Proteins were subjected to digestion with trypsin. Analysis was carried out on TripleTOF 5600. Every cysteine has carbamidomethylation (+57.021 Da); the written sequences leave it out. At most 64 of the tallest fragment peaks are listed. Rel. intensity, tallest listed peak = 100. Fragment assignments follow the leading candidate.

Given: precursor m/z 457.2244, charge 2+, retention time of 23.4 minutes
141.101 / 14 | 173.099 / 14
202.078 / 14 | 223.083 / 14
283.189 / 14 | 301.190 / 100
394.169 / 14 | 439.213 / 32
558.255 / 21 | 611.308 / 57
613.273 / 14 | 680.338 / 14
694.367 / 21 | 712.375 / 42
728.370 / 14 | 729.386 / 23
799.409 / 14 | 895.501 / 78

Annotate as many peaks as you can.
- y3, 301.190
- y6, 712.375
- y6-H2O, 694.367
- b5, 613.273
- y7, 799.409

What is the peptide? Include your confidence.
NSTYFPGK
Confidence: 0.99

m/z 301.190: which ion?
That peak, m/z 301.190, is y3: the last 3 residues (PGK), charge 1+.

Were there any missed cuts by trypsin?
Zero.

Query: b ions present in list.
b5.